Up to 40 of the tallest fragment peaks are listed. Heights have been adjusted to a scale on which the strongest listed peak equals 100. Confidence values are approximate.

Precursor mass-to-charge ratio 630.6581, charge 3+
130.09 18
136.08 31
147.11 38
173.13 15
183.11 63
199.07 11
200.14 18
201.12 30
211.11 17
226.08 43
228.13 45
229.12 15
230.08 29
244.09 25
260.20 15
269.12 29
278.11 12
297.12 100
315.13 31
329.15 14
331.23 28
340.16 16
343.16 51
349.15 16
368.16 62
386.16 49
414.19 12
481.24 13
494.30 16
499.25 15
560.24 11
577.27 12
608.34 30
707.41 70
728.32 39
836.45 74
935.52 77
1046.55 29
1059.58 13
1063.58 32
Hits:
* ENAALNDVQVEVNYAIK | confident, 99%
Calculated mass: 1888.9531 Da
Intensity explained: 86%
Neutral mass: 1888.952 Da
Order not fixed by the main ion series: E1-N2, N6-D7
Fragment matches: y1-NH3 (130.09) | Y immonium (136.08) | y1 (147.11) | internal LN-CO (200.14) | internal VE-CO (201.12) | internal VE-H2O (211.11) | b2-H2O (226.08) | internal LN (228.13) | internal VE (229.12) | internal ND (230.08) | b2 (244.09) | y2 (260.20) | internal NY (278.11) | b3-H2O (297.12) | b3 (315.13) | internal NDV (329.15) | y3 (331.23) | internal LND (343.16) | internal NYA (349.15) | b4-H2O (368.16) | b4 (386.16) | b5-H2O (481.24) | y4 (494.30) | b5 (499.25) | y5 (608.34) | y6 (707.41) | b7 (728.32) | y7 (836.45) | y8 (935.52) | y9-NH3 (1046.55) | y9 (1063.58)

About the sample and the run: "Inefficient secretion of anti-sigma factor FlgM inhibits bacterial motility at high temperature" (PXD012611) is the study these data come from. Sample source (organism): Escherichia coli. Sample conditions: run type: fraction series; material: cells; pool: peptides of all growth temperatures (37°C and 42°C); extract: high pH reversed-phase peptide fraction. Proteins were proteolysed with trypsin. The peptides were measured on Q Exactive.